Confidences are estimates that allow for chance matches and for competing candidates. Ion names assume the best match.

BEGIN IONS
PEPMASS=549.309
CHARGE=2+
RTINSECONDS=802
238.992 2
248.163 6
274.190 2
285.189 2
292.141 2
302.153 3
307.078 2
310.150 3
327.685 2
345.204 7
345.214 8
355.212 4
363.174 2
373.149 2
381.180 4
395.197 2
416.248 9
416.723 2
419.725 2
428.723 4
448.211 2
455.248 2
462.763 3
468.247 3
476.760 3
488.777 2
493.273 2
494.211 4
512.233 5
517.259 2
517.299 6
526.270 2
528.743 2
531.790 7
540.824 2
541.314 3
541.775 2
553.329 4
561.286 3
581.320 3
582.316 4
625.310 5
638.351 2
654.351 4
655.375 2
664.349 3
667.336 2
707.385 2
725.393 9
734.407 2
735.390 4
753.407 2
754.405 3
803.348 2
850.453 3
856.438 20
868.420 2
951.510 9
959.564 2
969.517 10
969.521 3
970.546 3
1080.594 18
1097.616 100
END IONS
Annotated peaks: 248.163: y2 +TK | 345.214: y3 +P | 416.248: y4 +A | 517.299: y5 +T | 654.351: y6 +H | 327.685: y6²⁺ | 725.393: y7 +A | 856.438: y8 +M | 428.723: y8²⁺ | 969.517: y9 +L | 581.320: b5 | 753.407: b7 +TA | 850.453: b8 +P | 951.510: b9 +T | 707.385: y7-H2O | 355.212: b3-H2O | 664.349: b6-H2O | 735.390: b7-H2O | 416.723: b8-H2O²⁺ | 553.329: a5 | 1097.616: precursor | 292.141: AHT-H2O internal | 310.150: AHT internal
Top hit: KLMAHTAPTK
Chance of being right: 0.99
Calculated mass: 1096.6063 Da; Matched intensity: 63%; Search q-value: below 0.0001; Protein match: Aspartyl protease (CCNA_03098, A0A0H3CDY0); Neutral mass: 1096.603 Da; Order taken from the database: none

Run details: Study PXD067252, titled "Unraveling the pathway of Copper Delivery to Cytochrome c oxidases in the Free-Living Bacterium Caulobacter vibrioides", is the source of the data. Species sampled: Caulobacter vibrioides NA1000. Sample details: strain: NA1000; material: whole cells. Protease used: trypsin. The experiment used timsTOF Pro as its mass spectrometer.